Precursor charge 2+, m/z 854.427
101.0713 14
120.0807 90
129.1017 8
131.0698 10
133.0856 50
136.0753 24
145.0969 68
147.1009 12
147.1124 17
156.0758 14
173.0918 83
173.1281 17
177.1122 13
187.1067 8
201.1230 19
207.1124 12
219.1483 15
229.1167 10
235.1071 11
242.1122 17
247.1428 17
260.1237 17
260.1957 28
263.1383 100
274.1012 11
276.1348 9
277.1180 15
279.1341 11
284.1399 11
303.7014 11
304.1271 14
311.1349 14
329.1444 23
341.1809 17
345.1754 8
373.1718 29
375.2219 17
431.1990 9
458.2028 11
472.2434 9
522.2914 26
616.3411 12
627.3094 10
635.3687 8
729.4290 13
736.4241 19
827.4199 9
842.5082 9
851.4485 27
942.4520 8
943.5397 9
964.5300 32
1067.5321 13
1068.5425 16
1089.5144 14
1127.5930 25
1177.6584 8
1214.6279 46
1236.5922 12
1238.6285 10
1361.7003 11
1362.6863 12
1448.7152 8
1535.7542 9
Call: TASSFSYLDTLFDLK (prob. 99%)
Formula: C79H118N16O26
Calculated mass: 1706.8403 Da
Intensity explained: 52%
Bond coverage: 13 of 14
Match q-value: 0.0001
Precursor neutral mass: 1706.839 Da
Ion assignments:
* 120.0807 = immonium F
* 129.1017 = y1-H2O
* 136.0753 = immonium Y
* 145.0969 = a2
* 147.1124 = y1
* 173.0918 = b2
* 201.1230 = int. LD-CO
* 207.1124 = int. SF-CO
* 229.1167 = int. LD
* 235.1071 = int. SF
* 242.1122 = b3-H2O
* 260.1237 = b3
* 260.1957 = y2
* 329.1444 = b4-H2O
* 375.2219 = y3
* 522.2914 = y4
* 635.3687 = y5
* 736.4241 = y6
* 851.4485 = y7
* 964.5300 = y8
* 1127.5930 = y9
* 1214.6279 = y10
* 1361.7003 = y11
* 1448.7152 = y12
* 1535.7542 = y13

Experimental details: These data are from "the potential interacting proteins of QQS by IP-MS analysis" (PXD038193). Biological source: Arabidopsis thaliana. Sample conditions: material: anthers; time: flower stage 12-15; genotype: QQS overexpression (35S:QQS-Flag); extract: anti-FLAG immunoprecipitation. Protein digestion was performed with trypsin. Run on LTQ, fragmented with HCD.